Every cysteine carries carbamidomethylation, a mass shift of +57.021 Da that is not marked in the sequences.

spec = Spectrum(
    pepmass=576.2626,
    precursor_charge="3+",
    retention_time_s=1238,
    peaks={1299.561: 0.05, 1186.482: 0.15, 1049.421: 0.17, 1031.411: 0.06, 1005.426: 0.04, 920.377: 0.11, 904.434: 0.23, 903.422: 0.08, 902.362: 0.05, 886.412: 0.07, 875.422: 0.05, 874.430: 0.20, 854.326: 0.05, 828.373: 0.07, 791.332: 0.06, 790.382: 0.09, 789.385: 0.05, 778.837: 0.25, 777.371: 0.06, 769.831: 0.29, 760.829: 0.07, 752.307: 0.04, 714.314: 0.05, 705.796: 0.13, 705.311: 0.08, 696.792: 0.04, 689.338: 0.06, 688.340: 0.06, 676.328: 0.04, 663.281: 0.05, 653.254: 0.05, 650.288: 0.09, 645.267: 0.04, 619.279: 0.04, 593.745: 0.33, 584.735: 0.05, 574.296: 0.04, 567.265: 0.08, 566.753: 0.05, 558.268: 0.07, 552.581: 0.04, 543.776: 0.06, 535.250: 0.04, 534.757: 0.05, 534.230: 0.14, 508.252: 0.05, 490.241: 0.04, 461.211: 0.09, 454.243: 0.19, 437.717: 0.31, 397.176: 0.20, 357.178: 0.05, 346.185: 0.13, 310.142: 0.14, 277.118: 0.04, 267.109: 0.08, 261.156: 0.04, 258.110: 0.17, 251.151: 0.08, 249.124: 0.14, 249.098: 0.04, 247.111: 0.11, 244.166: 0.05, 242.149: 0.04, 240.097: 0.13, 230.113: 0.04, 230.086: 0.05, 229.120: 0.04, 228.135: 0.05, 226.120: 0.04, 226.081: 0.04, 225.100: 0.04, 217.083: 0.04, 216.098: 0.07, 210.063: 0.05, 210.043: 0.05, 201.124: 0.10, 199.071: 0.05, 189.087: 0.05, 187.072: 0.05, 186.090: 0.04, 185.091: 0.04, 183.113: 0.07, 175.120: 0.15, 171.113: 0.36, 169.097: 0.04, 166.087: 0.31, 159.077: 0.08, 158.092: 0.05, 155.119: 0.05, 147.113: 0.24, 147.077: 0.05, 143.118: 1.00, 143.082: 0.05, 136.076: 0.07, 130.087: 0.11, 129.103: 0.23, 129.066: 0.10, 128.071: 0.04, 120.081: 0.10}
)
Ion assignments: {"y(1) +K": 147.11, "y(2) +M(+31.99)": 310.14, "y(3) +S": 397.18, "y(4) +H": 534.23, "y(5) +E": 663.28, "y(6) +Q": 791.33, "y(7) +E": 920.38, "y(8) +E": 1049.42, "y(9) +H": 1186.48, "y(9)^2": 593.75, "y(10) +L": 1299.56, "y(10)^2": 650.29, "y(11)^2 +Q": 714.31, "y(12)^2 +E": 778.84, "y(13)^2 +V": 828.37, "y(13)^3": 552.58, "b(2) +AV": 171.11, "y(1)-H2O": 129.10, "y(1)-NH3": 130.09, "y(5)-H2O": 645.27, "y(7)-H2O": 902.36, "y(8)-H2O": 1031.41, "y(9)-H2O^2": 584.74, "y(11)-H2O^2": 705.31, "y(11)-NH3^2": 705.80, "y(12)-H2O^2": 769.83, "b(7)-H2O": 789.39, "b(7)-NH3": 790.38, "a(2)": 143.12, "internal VE-CO": 201.12, "internal HS": 225.10, "internal VE": 229.12, "internal EQ-CO": 230.11, "internal EQ-H2O": 240.10, "internal QL": 242.15, "internal HE-H2O": 249.10, "internal LH": 251.15, "internal EQ": 258.11, "internal HE": 267.11, "internal VEQ": 357.18, "internal EQLH": 508.25}
Potential peptides:
1. AVEQLHEEQEHSM(+31.99)K [probable, 90%]
Molecular formula: C70H111N21O28S
Precursor error: +1.8 ppm
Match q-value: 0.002
From protein: Paramyosin (unc-15, P10567)
Location: 693-706
Protein's organism: Caenorhabditis elegans
Stretches of unproven order: none

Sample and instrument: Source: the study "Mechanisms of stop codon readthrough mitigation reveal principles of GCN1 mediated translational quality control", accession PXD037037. The study covers Caenorhabditis elegans and Homo sapiens. Enzyme: trypsin. Measured on Q Exactive HF (HCD).